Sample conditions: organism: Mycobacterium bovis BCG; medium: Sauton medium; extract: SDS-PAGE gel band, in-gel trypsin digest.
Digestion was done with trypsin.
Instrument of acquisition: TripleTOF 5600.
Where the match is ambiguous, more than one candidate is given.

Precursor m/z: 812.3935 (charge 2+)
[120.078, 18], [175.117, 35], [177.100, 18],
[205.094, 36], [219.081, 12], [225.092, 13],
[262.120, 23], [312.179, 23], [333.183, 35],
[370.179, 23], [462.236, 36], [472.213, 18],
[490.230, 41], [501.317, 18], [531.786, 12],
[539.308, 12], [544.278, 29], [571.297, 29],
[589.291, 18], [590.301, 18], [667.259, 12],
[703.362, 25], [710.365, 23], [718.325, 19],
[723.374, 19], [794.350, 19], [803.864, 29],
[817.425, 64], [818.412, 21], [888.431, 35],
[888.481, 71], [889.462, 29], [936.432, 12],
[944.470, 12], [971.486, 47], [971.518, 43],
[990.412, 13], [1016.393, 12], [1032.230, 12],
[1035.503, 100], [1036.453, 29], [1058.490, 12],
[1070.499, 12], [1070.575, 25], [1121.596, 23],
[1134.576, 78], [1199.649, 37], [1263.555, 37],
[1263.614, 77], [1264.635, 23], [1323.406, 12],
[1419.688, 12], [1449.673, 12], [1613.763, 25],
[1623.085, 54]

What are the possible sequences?
GFGVEVM(ox)ANSDNVLR
How sure: 99%
Other possibilities: none in contention

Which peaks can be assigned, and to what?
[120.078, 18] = ?, [175.117, 35] = y1, [177.100, 18] = a2,
[205.094, 36] = b2, [219.081, 12] = internal-M(ox)A, [225.092, 13] = ?,
[262.120, 23] = b3, [312.179, 23] = ?, [333.183, 35] = ?,
[370.179, 23] = ?, [462.236, 36] = a5, [472.213, 18] = b5-18,
[490.230, 41] = b5, [501.317, 18] = y4, [531.786, 12] = ?,
[539.308, 12] = ?, [544.278, 29] = ?, [571.297, 29] = b6-18,
[589.291, 18] = b6, [590.301, 18] = ?, [667.259, 12] = ?,
[703.362, 25] = y6, [710.365, 23] = ?, [718.325, 19] = b7-18,
[723.374, 19] = ?, [794.350, 19] = ?, [803.864, 29] = precursor-17^2+,
[817.425, 64] = y7, [818.412, 21] = ?, [888.431, 35] = ?,
[888.481, 71] = ?, [889.462, 29] = ?, [936.432, 12] = ?,
[944.470, 12] = ?, [971.486, 47] = ?, [971.518, 43] = ?,
[990.412, 13] = ?, [1016.393, 12] = ?, [1032.230, 12] = ?,
[1035.503, 100] = y9, [1036.453, 29] = ?, [1058.490, 12] = ?,
[1070.499, 12] = ?, [1070.575, 25] = ?, [1121.596, 23] = ?,
[1134.576, 78] = y10, [1199.649, 37] = ?, [1263.555, 37] = ?,
[1263.614, 77] = y11, [1264.635, 23] = ?, [1323.406, 12] = ?,
[1419.688, 12] = y13, [1449.673, 12] = b14, [1613.763, 25] = ?,
[1623.085, 54] = ?

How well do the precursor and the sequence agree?
With a calculated m/z of 812.3934, the error comes to +0.1 ppm.

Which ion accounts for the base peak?
The identity of the m/z 1035.503 peak is y9: the last 9 residues (MANSDNVLR), charge 1+.

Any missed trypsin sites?
It has none.

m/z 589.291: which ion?
The peak at m/z 589.291 comes from b6, that is, the first 6 residues (GFGVEV), charge 1+.